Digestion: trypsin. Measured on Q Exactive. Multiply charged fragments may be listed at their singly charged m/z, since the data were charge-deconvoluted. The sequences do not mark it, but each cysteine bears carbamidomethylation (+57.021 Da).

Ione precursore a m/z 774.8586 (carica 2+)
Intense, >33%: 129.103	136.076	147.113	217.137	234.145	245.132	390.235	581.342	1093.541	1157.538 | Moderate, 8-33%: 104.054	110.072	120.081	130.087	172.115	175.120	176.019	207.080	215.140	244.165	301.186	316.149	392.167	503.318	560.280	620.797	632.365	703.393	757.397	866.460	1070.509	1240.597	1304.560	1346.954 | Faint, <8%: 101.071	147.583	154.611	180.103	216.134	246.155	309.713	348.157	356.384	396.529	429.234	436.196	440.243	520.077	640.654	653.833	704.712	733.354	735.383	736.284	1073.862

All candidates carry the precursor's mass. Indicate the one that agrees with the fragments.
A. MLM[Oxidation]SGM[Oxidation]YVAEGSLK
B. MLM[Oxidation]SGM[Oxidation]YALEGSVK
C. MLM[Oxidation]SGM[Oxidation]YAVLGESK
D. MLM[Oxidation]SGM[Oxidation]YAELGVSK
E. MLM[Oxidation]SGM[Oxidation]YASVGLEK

Candidate D: MLM[Oxidation]SGM[Oxidation]YAELGVSK. How many b and y ions does each candidate match? 7 for A, 9 for B, 9 for C, 11 for D and 8 for E.

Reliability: very high
Ion assignments: y1 at 147.11, y2 at 234.15, y4 at 390.24, y5 at 503.32, y6 at 632.37, y7 at 703.39, y8 at 866.46, y10 at 1070.51, y11 at 1157.54, b2 at 245.13, b3 at 392.17, y1-H2O at 129.10, y1-NH3 at 130.09, y2-H2O at 216.13, a2 at 217.14, internal LM[Oxidation]S at 348.16, imm M at 104.05, imm Y at 136.08